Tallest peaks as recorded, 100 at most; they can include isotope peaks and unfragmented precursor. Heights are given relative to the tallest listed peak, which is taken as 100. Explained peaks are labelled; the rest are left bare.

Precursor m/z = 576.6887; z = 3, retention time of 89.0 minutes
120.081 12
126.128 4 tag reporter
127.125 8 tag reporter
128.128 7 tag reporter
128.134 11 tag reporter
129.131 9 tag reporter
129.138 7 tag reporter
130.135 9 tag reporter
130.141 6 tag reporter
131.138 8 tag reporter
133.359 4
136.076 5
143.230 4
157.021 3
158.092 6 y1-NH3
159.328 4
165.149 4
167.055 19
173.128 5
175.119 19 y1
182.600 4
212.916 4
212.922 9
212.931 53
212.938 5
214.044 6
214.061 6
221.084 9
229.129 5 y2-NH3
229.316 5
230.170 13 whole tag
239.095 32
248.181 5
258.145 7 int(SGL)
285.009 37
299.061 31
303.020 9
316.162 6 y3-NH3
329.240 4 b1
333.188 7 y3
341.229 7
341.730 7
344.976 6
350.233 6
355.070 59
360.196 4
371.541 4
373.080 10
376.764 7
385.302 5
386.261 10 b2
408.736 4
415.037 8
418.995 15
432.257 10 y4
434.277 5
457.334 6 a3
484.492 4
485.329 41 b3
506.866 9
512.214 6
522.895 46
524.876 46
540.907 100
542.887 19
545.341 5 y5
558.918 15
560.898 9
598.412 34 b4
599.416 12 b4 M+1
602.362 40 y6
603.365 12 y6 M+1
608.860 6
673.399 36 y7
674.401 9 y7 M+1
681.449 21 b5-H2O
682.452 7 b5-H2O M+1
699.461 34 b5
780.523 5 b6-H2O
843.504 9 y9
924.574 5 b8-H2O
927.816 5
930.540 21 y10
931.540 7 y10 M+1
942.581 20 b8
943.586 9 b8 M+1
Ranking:
1. [+229.1629]-VGVITVSGLAGLVSAR - 99%
Modified residues: a TMT 6/10/11-plex tag on the N-terminus
Calculated monoisotopic mass: 1727.0508 Da
Intensity explained: 42%
Cleavages seen: 14 of 15

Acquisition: This one is from Equus caballus. Conditions of this sample: strain: Warmblood; material: gluteus medius muscle; mixed groups: myofibrillar myopathy and control horses in one TMT10 set; extract: RIPA buffer protein extract, tryptic peptides. Proteolysis was carried out with trypsin. The measurements were made on Q Exactive HF.